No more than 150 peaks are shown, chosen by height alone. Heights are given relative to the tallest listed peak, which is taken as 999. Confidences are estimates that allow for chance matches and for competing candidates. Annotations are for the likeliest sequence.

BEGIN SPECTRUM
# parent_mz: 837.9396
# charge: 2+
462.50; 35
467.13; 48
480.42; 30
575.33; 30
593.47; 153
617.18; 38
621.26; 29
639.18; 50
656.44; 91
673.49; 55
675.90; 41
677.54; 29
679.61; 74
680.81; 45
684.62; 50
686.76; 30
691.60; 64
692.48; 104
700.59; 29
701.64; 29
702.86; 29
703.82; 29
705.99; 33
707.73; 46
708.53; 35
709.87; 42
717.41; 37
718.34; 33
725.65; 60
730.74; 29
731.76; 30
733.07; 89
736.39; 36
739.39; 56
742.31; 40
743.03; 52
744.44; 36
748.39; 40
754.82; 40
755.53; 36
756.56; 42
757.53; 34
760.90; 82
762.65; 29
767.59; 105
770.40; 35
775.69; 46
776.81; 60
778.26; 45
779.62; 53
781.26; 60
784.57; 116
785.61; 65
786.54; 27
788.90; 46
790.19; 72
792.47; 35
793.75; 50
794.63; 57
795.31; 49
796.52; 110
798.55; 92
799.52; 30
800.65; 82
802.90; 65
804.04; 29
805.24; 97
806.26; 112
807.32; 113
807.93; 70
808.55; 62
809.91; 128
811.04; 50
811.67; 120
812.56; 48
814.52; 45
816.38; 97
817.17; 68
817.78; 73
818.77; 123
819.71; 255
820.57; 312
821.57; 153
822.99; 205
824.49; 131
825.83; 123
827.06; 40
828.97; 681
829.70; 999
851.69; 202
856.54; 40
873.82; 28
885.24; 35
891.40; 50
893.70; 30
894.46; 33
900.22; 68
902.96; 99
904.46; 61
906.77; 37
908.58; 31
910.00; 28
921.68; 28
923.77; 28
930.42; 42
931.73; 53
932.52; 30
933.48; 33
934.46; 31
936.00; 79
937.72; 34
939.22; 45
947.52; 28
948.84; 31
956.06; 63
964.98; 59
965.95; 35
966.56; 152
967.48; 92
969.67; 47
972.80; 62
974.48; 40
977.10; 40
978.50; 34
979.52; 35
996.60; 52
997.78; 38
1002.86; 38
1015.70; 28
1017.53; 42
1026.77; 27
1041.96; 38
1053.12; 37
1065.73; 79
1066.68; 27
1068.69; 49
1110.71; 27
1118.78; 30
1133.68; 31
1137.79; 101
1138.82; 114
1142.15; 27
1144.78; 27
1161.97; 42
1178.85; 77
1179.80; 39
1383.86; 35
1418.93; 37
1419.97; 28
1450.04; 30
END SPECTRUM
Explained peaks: y6 679.61 | y7 794.63 | y8 851.69 | y9 966.56 | b8 824.49 | b10 996.60 | b5-NH3 480.42 | b6-NH3 593.47 | b7-NH3 692.48 | a8 796.52 | precursor-H2O++ 828.97 | y9 isotope 967.48 | b10 isotope 997.78
Rank 1: QPVTALVDGDADAFKK
Probability correct: 0.99
Molecular formula: C74H119N19O25; Calculated monoisotopic mass: 1673.8625 Da; Matched intensity: 18%; Bonds covered: 4 of 15; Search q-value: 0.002; Observed mass: 1673.865 Da

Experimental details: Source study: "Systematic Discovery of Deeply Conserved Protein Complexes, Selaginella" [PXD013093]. The biological material was derived from Selaginella moellendorffii. Sample details: run type: fraction series; material: green tissue; extract: native protein extract, size exclusion chromatography; fraction: SEC fraction 05. Proteins were cut into peptides with trypsin. MS/MS acquired on Orbitrap Fusion Lumos. MS2 resolution: low (0.5 m/z tolerance).